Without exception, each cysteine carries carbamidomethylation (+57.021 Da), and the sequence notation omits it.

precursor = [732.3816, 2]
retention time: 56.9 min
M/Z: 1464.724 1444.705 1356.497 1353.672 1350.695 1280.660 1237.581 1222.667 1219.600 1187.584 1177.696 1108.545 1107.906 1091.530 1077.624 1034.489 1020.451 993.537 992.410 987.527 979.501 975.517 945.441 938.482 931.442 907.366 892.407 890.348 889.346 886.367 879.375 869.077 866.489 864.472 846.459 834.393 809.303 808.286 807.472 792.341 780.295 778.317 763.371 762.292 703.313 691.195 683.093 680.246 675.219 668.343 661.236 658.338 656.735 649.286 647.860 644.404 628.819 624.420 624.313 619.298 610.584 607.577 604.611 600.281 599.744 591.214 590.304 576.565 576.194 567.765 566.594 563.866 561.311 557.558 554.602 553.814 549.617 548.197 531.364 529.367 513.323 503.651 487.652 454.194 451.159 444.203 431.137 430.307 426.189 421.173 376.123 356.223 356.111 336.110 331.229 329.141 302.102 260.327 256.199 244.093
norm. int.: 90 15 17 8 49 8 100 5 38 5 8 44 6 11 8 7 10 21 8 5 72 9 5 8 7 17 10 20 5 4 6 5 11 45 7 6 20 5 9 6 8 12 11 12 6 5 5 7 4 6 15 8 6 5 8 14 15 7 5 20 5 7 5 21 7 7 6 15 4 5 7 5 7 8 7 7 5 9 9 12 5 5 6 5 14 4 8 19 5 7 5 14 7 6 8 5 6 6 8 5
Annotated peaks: {"331.229": "y3 +LAK", "430.307": "y4 +V", "529.367": "y5 +V", "644.404": "y6 +D", "807.472": "y7 +Y", "864.472": "y8 +G", "979.501": "y9 +N[Deamidated]", "1108.545": "y10 +E", "1237.581": "y11 +E", "619.298": "y11++", "1350.695": "y12 +I", "356.223": "b3 +IIE", "600.281": "b5 +EN[Deamidated]", "846.459": "y8-H2O", "1091.530": "y10-NH3", "1219.600": "y11-H2O", "431.137": "int EEN[Deamidated]G"}
Putative peptide: IIEEN[Deamidated]GYDVVLAK (prob. 99%)
PTMs: deamidation on N5; Mass error: -4.7 ppm; Intensity explained: 40%; Bond coverage: 10 of 12; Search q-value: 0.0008; Neutral mass: 1462.749 Da; Order not shown by the fragments: L11-K13

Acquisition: Protease: trypsin. The mass spectrometer used for acquisition was timsTOF Pro.